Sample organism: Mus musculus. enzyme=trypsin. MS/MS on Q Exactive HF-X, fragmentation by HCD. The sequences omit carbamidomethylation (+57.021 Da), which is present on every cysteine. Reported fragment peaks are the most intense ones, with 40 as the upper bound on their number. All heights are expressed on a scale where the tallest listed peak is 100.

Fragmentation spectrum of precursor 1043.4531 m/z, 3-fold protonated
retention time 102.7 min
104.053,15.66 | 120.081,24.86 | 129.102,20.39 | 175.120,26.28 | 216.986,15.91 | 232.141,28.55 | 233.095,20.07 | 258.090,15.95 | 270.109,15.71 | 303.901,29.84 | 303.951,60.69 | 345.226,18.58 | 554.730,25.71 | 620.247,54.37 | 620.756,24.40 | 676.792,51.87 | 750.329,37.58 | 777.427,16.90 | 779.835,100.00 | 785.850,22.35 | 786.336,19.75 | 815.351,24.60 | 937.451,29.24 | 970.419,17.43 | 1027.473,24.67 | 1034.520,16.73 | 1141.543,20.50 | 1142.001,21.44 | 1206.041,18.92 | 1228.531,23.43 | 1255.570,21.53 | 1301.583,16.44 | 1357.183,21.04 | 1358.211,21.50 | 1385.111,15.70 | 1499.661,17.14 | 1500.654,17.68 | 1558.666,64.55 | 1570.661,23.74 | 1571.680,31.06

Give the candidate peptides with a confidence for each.
KYCEHDFQMLFAPCCGFCGEFVIGR (99%)

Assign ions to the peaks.
779.835: y13 2+
1558.666: y13
620.247: b9 2+
676.792: b10 2+
750.329: b11 2+
937.451: y8
232.141: y2
175.120: y1
554.730: b8 2+
120.081: imm F
815.351: y14 2+
1570.661: b12
785.850: b12 2+
1141.543: y10
1206.041: y20 2+
345.226: y3
1500.654: b11 13C
1499.661: b11
777.427: y7
1301.583: y11
258.090: int PC
104.053: imm M

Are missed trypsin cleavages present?
Uncut after K1; total 1.

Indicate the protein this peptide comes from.
LIM and senescent cell antigen-like-containing domain protein 2 (Lims2, Q91XD2), residues 62 to 86.

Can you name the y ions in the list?
y1, y2, y3, y7, y8, y10, y11, y13, y14 and y20.

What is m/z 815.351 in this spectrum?
m/z 815.351 is identified as y14 2+, representing the last 14 residues (APCCGFCGEFVIGR), charge 2+.